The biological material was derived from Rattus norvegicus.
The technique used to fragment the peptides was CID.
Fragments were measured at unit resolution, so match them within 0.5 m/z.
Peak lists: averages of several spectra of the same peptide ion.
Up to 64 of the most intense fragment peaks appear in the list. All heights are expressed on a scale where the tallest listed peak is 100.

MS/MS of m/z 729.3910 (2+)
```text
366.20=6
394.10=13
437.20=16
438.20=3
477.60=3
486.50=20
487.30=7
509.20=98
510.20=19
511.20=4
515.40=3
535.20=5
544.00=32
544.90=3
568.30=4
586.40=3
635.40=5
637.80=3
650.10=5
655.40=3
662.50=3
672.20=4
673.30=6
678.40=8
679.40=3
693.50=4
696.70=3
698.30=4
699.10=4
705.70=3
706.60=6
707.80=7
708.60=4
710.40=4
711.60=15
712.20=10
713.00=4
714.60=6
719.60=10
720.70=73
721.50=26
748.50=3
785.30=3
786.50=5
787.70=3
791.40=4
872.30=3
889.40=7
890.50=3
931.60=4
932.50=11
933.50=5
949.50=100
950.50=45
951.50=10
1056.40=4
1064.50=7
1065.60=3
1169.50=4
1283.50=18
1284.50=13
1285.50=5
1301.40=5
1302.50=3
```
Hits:
1. SPPLNYLSSPVQR [0.95]
PTMs: none; Matched intensity: 59%; Backbone bonds with an ion: 6 of 12; Order not fixed by the main ion series: S1-N5, S9-P10, V11-Q12
Identified fragments: y7(2+) 394.10 | b5 509.20 | b5 isotope 510.20 | y5-18 568.30 | y5 586.40 | b6 672.20 | y6 673.30 | parent-18(2+) 720.70 | b7 785.30 | y7 786.50 | b8 872.30 | y8-17 932.50 | y8-17 isotope 933.50 | y8 949.50 | y8 isotope 950.50 | b10 1056.40 | b12 1283.50 | b12 isotope 1284.50